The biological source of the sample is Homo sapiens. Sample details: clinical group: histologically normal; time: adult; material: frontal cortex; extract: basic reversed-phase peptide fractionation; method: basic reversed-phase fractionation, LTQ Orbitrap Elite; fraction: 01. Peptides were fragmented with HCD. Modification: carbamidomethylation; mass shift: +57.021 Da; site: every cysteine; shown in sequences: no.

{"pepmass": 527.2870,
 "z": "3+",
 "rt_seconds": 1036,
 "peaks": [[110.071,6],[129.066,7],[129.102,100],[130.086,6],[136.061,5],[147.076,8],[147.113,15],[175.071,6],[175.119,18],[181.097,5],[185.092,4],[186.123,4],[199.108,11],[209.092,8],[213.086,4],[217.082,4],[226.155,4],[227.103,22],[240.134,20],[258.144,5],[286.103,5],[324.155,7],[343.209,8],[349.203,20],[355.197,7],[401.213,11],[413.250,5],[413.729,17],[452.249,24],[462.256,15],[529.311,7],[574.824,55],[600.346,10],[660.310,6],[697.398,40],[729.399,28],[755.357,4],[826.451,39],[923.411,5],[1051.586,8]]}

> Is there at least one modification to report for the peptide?
No modifications to list.

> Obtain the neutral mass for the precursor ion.
Subtract 1.00728 from the m/z and multiply the result by 3: 1578.839 Da.

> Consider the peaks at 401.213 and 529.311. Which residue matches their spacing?
Gap of 128.098 observed, consistent with residue mass 128.095 for lysine (K).

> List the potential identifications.
1) SSEKPPEKPAKPER, 0.99

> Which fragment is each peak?
147.076 = a2, 175.071 = b2, 175.119 = y1, 286.103 = b3-H2O, 324.155 = int(PPE), 349.203 = y6++, 355.197 = int(EKP), 401.213 = y3, 413.250 = y7++, 452.249 = int(EKPP), 529.311 = y4, 574.824 = y10++, 600.346 = y5, 697.398 = y6, 755.357 = b7, 1051.586 = y9